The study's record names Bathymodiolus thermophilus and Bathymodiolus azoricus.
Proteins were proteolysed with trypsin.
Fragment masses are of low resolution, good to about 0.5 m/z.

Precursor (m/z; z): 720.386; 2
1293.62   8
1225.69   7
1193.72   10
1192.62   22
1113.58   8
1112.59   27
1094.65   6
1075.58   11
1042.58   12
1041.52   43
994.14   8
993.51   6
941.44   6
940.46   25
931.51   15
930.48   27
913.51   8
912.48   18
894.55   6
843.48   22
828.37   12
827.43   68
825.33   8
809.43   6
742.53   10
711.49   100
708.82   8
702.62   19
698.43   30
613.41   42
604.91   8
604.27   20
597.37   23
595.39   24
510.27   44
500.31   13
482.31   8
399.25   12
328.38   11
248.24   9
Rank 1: DVLATLETSYVTK
Match confidence: 0.99
PTMs: none
Chemical formula: C64H106N14O23
Theoretical neutral mass: 1438.7555 Da
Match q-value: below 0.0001
Order taken from the database: D1-V2, Y10-V11
Fragment annotation:
* 248.24 = y2
* 328.38 = b3
* 399.25 = b4
* 482.31 = b5-H2O
* 500.31 = b5
* 510.27 = y4
* 595.39 = b6-H2O
* 597.37 = y5
* 613.41 = b6
* 698.43 = y6
* 711.49 = precursor-H2O²⁺
* 742.53 = b7
* 809.43 = y7-H2O
* 827.43 = y7
* 828.37 = y7 M+1
* 843.48 = b8
* 912.48 = b9-H2O
* 930.48 = b9
* 931.51 = b9 M+1
* 940.46 = y8
* 941.44 = y8 M+1
* 1041.52 = y9
* 1042.58 = y9 M+1
* 1075.58 = b10-H2O
* 1094.65 = y10-H2O
* 1112.59 = y10
* 1113.58 = y10 M+1
* 1192.62 = b11
* 1193.72 = b11 M+1
* 1225.69 = y11
* 1293.62 = b12